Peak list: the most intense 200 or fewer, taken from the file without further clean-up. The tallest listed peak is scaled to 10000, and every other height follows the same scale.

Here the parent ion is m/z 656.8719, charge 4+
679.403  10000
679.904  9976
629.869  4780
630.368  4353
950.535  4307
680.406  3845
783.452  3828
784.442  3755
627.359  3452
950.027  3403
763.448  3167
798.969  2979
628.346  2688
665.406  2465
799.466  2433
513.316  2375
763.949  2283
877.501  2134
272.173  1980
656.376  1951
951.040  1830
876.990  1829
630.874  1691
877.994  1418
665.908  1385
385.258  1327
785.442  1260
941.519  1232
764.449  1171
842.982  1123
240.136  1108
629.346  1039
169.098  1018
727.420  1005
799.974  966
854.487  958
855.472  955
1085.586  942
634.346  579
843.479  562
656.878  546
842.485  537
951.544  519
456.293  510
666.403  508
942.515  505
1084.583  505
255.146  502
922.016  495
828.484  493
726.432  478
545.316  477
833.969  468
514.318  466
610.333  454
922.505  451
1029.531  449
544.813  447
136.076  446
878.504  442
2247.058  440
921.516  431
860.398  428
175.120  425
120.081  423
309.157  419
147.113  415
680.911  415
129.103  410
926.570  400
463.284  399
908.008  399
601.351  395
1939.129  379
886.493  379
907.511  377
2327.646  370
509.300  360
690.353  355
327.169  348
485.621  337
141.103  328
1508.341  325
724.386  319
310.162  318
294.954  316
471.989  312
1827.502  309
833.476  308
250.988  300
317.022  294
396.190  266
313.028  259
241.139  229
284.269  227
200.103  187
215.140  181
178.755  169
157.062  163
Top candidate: RRSEILLGYLGVPAASSAGVNGALPR
Confidence in the match: confident
Could also be: nothing close
PTMs: none
Theoretical neutral mass: 2623.4558 Da
Precursor mass error: +1.0 ppm
Share of listed intensity explained: 72%
Cleavages seen: 18 of 25
Protein's organism: Homo sapiens
Precursor neutral mass: 2623.458 Da
Residues whose order the peaks leave open: R1-G8
Fragment matches: [(175.120, "y1+"), (272.173, "y2+"), (385.258, "y3+"), (456.293, "y4+"), (513.316, "y5+"), (627.359, "y6+"), (726.432, "y7+"), (783.452, "y8+"), (854.487, "y9+"), (941.519, "y10+"), (634.346, "y14++"), (463.284, "b8++"), (544.813, "b9++"), (601.351, "b10++"), (629.869, "b11++"), (679.403, "b12++"), (485.621, "b13+++"), (763.448, "b14++"), (509.300, "b14+++"), (798.969, "b15++"), (842.485, "b16++"), (921.516, "b18++"), (950.027, "b19++"), (255.146, "y2-NH3+"), (610.333, "y6-NH3+"), (833.476, "b16-H2O++"), (833.969, "b16-NH3++"), (876.990, "b17-H2O++"), (656.878, "p++++"), (141.103, "internal PA-CO"), (169.098, "internal PA"), (240.136, "internal PAA"), (327.169, "internal PAAS"), (136.076, "immonium Y"), (241.139, "internal PAA 13C"), (514.318, "y5+ 13C"), (545.316, "b9++ 13C"), (630.368, "b11++ 13C"), (630.874, "b11++ 13C2"), (679.904, "b12++ 13C"), (680.406, "b12++ 13C2"), (680.911, "b12++ 13C3"), (763.949, "b14++ 13C"), (764.449, "b14++ 13C2"), (799.466, "b15++ 13C"), (799.974, "b15++ 13C2"), (922.016, "b18++ 13C"), (942.515, "y10+ 13C"), (950.535, "b19++ 13C"), (951.040, "b19++ 13C2"), (951.544, "b19++ 13C3")]

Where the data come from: The sample derives from Homo sapiens. Digestion protease: trypsin. The fragmentation method was HCD.